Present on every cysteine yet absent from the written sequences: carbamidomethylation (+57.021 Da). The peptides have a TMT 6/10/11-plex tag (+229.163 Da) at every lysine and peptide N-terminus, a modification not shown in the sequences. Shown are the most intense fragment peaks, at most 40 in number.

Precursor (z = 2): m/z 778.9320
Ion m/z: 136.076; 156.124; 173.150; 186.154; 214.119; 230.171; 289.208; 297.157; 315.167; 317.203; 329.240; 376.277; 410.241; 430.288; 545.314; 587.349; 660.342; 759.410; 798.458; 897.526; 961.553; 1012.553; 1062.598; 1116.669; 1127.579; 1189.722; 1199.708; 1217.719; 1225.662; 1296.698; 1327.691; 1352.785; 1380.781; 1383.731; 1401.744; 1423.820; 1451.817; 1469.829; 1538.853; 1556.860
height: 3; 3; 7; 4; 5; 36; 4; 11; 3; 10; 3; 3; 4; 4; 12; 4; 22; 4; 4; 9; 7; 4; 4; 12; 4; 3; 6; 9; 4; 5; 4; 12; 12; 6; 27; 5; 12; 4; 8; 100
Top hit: SIDDVKTYAS
Probability: 99%
Lower-ranked matches: none
Molecular formula: C63[13C]8H115N13[15N]2O23 | Theoretical neutral mass: 1555.8499 Da | Mass error: -0.3 ppm | Bond coverage: 9 of 9 | From protein: Succinate--CoA ligase [ADP-forming] subunit beta (sucC, Q0KE75) | Position in protein: 65-74 | Measured neutral mass: 1555.849 Da | Peptide ends: one end was not made by the enzyme | Order not fixed by the main ion series: none
Peak labels:
136.076 → immonium Y
230.171 → whole tag
289.208 → a1
317.203 → b1
430.288 → b2
545.314 → b3
660.342 → b4
759.410 → b5
798.458 → y5
897.526 → y6
1012.553 → y7
1116.669 → b6
1127.579 → y8
1189.722 → a7
1199.708 → b7-H2O
1217.719 → b7
1352.785 → a8
1380.781 → b8
1423.820 → a9
1451.817 → b9
1556.860 → precursor

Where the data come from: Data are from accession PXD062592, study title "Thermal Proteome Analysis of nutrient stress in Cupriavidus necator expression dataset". Derived from Cupriavidus necator H16. Conditions of this sample: strain: H16; material: cells. The digesting enzyme was trypsin. Instrument for these spectra: Q Exactive. Fragment m/z values are singly charged equivalents where a charge could be assigned, and as recorded otherwise.